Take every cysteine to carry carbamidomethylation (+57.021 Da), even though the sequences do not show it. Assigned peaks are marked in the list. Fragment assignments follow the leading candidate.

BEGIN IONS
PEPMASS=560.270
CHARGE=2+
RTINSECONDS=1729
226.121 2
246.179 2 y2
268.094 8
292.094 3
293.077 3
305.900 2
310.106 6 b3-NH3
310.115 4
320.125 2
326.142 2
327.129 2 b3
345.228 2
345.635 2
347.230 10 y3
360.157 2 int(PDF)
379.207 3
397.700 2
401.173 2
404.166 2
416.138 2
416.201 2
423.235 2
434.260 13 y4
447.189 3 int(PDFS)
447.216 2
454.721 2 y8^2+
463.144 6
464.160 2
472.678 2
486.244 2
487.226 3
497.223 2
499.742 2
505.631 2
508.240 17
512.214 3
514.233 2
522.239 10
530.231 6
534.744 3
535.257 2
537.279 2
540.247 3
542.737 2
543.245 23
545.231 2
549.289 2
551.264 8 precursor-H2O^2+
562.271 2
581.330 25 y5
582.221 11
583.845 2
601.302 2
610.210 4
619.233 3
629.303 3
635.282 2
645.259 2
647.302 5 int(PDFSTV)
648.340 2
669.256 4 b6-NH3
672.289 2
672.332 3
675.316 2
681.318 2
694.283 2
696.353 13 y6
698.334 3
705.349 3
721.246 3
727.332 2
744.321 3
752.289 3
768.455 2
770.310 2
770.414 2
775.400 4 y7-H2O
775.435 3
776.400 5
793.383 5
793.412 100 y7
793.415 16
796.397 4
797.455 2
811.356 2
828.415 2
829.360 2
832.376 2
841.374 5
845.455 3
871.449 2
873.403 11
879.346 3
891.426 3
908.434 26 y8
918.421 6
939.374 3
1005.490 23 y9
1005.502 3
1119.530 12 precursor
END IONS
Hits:
#1 NPDPDFSTVK | 99%
Mods: none
Formula: C49H74N12O18
Theoretical neutral mass: 1118.5244 Da
Share of listed intensity explained: 48%
Neutral mass: 1118.525 Da

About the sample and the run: Origin (species): Adineta vaga. Experimental condition: material: whole animal soluble protein extract. Proteolysis was carried out with trypsin. For these measurements the instrument was timsTOF Pro.